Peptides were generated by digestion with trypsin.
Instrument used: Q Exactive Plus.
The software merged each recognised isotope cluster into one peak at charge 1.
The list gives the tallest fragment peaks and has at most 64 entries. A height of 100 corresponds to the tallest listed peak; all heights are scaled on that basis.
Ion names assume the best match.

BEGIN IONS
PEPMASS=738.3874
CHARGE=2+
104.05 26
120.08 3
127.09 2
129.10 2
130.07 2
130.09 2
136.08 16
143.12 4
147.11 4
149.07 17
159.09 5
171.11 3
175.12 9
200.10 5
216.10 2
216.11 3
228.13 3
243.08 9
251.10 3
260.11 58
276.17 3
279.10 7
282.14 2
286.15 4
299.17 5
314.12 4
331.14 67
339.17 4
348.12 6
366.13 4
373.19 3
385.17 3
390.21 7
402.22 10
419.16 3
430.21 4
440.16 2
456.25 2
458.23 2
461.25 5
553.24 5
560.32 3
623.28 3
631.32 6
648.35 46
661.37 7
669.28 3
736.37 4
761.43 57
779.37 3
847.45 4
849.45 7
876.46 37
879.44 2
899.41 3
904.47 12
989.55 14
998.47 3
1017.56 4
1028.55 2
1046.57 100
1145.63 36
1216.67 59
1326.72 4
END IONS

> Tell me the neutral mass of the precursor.
First m/z − 1.00728, then × 2: 1474.760 Da.

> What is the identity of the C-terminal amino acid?
It is arginine (R).

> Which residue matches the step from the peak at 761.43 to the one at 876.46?
A residue mass of 115.03, that of aspartate (D), matches the observed gap of 115.03.

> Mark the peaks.
175.12 y1 +R, 276.17 y2 +T, 648.35 y5 +PFQ, 761.43 y6 +L, 876.46 y7 +D, 989.55 y8 +L, 1046.57 y9 +G, 1145.63 y10 +V, 1216.67 y11 +A, 260.11 b2 +MQ, 331.14 b3 +A, 430.21 b4 +V, 631.32 y5-NH3, 1028.55 y9-H2O, 1326.72 y12-H2O, 243.08 b2-NH3, 314.12 b3-NH3, 402.22 a4, 143.12 int. AV-CO, 171.11 int. AV, 200.10 int. QA, 228.13 int. AVG, 299.17 int. QAV, 373.19 int. PFQ, 104.05 immonium M, 120.08 immonium F

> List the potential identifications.
MQAVGLDLPFQTR (almost certain)